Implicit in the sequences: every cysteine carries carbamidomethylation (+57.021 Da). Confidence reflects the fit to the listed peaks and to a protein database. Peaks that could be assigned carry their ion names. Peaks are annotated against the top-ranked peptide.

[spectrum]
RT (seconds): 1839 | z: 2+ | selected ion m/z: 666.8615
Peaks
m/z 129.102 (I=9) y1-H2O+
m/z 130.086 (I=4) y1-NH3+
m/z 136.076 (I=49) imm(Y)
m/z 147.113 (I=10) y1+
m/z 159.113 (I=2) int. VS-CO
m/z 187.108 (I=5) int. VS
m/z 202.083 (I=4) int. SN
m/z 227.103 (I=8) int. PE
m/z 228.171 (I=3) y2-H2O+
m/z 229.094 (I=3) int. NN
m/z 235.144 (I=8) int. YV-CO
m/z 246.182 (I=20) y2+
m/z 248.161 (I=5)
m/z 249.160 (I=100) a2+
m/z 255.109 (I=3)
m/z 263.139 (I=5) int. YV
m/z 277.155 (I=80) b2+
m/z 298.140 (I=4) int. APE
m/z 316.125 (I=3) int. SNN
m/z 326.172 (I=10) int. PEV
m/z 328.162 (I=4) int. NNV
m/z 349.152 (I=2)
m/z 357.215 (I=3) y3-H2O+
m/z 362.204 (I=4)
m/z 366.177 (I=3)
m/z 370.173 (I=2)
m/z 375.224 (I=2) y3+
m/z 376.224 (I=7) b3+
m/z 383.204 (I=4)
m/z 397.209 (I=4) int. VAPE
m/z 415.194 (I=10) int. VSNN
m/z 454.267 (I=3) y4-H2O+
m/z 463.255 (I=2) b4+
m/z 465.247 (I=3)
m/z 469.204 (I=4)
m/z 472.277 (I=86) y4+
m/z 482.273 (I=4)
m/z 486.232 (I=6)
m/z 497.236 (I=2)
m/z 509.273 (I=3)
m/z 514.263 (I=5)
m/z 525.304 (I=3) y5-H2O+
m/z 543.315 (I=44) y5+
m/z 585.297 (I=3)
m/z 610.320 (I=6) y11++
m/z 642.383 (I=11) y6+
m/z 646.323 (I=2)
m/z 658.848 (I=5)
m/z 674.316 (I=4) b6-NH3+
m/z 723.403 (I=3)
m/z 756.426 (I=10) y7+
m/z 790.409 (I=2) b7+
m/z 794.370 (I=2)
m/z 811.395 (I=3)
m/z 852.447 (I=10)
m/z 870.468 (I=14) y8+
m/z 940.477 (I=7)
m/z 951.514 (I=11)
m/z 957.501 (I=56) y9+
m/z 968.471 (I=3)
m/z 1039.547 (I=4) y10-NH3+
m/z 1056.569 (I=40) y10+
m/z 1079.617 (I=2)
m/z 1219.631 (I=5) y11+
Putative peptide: LYVSNNVAPEVK 0.99
Modified residues: none
Monoisotopic mass: 1331.7085 Da
Precursor mass error: -0.1 ppm
Bonds covered: 11 of 11
Order not shown by the fragments: none

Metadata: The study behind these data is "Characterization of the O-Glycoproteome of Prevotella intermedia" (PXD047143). Sample organism: Prevotella intermedia ATCC 25611 = DSM 20706. Conditions of this sample: strain: ATCC 25611. Digestion of the proteins employed trypsin. Run on Orbitrap Fusion Lumos.